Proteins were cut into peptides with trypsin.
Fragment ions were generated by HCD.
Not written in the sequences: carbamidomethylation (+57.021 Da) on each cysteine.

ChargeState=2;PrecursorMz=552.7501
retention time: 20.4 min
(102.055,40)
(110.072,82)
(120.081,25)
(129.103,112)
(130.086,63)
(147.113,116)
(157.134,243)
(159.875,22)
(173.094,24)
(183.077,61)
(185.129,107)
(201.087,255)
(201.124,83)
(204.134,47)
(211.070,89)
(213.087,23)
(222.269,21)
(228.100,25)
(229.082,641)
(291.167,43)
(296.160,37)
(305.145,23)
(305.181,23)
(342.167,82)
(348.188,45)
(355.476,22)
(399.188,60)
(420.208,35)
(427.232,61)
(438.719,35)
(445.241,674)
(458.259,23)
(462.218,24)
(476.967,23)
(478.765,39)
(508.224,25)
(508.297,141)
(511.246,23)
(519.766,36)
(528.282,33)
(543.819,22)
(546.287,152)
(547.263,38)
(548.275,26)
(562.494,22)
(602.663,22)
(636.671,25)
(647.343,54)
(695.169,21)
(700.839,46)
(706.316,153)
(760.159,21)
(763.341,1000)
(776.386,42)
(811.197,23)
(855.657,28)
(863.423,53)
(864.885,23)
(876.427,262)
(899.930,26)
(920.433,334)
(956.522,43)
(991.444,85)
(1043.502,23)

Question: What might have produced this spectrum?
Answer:
* [Acetyl]-ADIGCTPGSGK, 99%

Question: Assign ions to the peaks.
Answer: 129.103 y1-H2O, 130.086 y1-NH3, 147.113 y1, 201.087 a2, 204.134 y2, 211.070 b2-H2O, 229.082 b2, 291.167 y3, 342.167 b3, 348.188 y4, 399.188 b4, 427.232 y5-H2O, 438.719 y9^2, 445.241 y5, 528.282 y6-H2O, 546.287 y6, 706.316 y7, 763.341 y8, 876.427 y9, 991.444 y10

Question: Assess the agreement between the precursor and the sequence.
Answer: The error is -5.5 ppm relative to the theoretical m/z of 552.7531.

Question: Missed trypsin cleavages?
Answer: Missed cleavages: none.